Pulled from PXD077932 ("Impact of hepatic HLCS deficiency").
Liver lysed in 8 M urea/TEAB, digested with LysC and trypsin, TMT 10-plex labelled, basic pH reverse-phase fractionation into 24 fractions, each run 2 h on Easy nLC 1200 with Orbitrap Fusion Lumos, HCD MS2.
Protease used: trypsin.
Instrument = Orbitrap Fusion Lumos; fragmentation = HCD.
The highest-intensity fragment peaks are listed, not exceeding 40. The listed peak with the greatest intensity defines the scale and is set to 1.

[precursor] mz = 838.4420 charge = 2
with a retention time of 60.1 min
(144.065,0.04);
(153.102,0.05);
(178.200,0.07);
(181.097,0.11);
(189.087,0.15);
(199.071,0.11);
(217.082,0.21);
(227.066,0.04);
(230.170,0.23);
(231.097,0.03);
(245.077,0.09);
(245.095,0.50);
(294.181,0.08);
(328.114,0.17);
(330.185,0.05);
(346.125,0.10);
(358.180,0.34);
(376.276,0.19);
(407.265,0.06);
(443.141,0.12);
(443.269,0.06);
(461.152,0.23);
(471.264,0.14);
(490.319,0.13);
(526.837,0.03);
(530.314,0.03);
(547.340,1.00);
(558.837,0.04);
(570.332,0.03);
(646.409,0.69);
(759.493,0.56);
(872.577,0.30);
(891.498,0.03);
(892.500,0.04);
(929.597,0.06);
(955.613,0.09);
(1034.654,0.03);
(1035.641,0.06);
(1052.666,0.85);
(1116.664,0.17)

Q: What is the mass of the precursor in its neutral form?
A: First m/z − 1.00728, then × 2: 1674.869 Da.

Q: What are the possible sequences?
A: DTEDVPM(ox)ILVGNK(tmt)
Match confidence: 95%

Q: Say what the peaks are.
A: a2 = 189.087; b2-H2O = 199.071; b2 = 217.082; internal-ED-H2O = 227.066; intact tag = 230.170; internal-TE = 231.097; internal-ED = 245.077; internal-PM(ox) = 245.095; b3-H2O = 328.114; b3 = 346.125; internal-PM(ox)I = 358.180; y1 = 376.276; b4-H2O = 443.141; b4 = 461.152; internal-PM(ox)IL = 471.264; y2 = 490.319; y8-CH4SO++ = 526.837; y3-NH3 = 530.314; y3 = 547.340; y8++ = 558.837; internal-PM(ox)ILV = 570.332; y4 = 646.409; y5 = 759.493; y6 = 872.577; y7-CH4SO = 955.613; y8-CH4SO = 1052.666; y8 = 1116.664

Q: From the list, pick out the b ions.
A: b2, b3 and b4.

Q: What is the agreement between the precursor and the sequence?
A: Error -0.4 ppm vs. calculated m/z 838.4423.